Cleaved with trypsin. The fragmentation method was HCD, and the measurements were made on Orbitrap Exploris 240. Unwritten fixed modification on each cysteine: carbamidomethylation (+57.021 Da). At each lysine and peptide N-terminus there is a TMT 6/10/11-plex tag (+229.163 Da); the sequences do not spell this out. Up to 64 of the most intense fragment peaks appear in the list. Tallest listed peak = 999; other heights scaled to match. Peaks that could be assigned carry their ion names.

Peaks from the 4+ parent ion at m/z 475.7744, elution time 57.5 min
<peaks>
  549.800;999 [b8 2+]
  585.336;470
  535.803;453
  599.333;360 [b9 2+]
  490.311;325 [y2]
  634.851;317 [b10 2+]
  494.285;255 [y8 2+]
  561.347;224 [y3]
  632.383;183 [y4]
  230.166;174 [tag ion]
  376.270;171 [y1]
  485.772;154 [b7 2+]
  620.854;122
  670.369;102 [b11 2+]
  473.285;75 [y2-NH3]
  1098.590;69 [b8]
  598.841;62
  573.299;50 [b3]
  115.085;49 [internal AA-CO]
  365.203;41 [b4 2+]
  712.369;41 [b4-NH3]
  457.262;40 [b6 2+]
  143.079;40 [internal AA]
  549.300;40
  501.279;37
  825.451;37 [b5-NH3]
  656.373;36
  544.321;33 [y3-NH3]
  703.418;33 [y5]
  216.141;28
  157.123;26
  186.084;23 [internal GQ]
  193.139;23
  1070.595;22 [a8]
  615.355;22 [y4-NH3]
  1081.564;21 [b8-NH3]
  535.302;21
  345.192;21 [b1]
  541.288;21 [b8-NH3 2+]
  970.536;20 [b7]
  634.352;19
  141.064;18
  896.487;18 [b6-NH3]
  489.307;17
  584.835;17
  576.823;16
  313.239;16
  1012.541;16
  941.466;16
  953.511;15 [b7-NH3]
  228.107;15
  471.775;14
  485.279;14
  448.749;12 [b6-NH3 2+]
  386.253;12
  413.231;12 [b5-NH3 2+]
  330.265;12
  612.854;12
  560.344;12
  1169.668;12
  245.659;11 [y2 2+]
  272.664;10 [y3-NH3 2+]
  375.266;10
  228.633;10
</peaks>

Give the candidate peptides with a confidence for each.
DLDRIAGQVAAANK (confidence 0.99)

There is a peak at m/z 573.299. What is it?
The signal at m/z 573.299 is annotated b3: the first 3 residues (DLD), charge 1+.

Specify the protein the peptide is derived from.
Small ribosomal subunit protein eS19 (Rps19, Q9CZX8), residues 130 to 143.

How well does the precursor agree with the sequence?
The calculated value is m/z 475.7809, and the resulting error is -13.6 ppm.